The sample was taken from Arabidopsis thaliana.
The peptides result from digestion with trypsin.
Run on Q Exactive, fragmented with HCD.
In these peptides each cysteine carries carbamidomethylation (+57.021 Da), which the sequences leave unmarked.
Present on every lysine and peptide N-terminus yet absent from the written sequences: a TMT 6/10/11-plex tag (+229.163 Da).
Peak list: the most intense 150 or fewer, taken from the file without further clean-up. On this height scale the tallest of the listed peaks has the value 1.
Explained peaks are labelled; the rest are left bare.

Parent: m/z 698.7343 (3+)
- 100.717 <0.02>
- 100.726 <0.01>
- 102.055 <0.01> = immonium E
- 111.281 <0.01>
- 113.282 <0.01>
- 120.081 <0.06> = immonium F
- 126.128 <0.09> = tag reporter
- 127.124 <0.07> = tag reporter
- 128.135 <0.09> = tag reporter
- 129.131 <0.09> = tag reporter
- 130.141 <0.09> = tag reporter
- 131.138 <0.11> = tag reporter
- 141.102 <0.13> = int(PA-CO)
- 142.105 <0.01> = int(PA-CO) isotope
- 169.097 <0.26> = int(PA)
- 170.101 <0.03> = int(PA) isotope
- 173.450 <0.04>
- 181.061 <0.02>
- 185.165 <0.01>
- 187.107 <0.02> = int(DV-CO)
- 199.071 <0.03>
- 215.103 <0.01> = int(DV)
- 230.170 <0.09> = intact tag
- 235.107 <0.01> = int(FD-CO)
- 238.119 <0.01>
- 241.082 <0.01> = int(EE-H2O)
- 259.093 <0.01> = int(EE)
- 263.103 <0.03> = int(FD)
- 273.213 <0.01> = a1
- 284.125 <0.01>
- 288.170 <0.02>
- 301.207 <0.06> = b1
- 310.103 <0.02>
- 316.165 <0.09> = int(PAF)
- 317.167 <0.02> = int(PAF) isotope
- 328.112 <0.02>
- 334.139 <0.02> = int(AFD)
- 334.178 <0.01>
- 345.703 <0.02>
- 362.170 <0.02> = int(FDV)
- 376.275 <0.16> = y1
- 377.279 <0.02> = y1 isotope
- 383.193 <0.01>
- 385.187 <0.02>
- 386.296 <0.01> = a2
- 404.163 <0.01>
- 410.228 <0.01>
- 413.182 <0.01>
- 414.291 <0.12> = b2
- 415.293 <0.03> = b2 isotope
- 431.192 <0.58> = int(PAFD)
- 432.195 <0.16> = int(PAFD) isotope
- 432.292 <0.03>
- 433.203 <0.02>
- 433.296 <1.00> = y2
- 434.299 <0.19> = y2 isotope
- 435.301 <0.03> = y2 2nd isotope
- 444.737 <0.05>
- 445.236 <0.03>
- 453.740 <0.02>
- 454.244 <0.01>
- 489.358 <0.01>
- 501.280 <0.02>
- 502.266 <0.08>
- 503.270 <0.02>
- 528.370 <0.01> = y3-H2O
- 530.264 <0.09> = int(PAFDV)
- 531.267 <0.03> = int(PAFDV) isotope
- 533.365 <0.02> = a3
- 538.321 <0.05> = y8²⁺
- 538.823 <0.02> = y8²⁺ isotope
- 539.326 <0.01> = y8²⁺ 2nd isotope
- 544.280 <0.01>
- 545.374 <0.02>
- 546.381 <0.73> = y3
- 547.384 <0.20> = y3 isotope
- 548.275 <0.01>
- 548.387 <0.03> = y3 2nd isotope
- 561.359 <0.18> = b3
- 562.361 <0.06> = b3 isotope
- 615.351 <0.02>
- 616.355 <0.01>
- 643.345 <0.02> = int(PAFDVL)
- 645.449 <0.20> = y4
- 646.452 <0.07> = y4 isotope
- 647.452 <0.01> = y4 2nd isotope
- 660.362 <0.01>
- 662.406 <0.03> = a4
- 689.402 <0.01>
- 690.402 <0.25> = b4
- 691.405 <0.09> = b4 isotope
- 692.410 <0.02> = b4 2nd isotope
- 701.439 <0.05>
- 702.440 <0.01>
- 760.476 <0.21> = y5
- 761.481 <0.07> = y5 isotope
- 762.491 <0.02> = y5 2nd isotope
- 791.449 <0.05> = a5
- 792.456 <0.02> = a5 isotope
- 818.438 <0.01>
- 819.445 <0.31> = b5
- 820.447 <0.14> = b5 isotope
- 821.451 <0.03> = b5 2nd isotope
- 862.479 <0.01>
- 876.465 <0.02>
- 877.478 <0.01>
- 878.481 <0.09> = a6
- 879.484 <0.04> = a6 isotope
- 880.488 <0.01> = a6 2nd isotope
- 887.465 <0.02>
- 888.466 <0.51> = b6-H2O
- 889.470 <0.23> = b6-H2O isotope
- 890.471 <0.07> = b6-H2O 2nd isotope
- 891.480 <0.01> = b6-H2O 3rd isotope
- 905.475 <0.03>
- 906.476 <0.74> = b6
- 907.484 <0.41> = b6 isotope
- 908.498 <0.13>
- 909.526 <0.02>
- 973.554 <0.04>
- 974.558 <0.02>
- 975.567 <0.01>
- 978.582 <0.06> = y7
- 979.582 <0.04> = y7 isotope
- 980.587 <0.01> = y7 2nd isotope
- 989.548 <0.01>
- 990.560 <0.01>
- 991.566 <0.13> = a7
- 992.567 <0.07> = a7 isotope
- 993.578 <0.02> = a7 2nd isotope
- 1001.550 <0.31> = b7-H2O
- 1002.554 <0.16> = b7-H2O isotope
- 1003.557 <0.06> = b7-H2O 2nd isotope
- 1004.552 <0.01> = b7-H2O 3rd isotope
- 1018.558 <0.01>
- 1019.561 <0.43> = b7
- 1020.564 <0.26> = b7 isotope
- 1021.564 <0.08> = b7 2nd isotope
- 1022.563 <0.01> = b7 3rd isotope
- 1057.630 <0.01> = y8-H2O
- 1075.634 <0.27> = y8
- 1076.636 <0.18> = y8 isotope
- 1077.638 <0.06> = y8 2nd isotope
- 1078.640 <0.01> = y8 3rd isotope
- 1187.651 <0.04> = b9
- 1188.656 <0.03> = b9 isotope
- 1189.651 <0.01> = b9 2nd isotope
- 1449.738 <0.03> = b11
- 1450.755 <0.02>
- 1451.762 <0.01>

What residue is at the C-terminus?
K, lysine.

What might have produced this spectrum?
ALFEESIPAFDVLGK
Confidence: firm

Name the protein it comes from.
Glyoxylate/succinic semialdehyde reductase 1 (GLYR1, Q9LSV0), residues 141 to 155; number of other genes with the same peptide: 2.

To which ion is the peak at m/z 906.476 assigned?
m/z 906.476, ion b6, the first 6 residues (ALFEES), charge 1+.

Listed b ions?
b1, b2, b3, b4, b5, b6, b7, b9 and b11.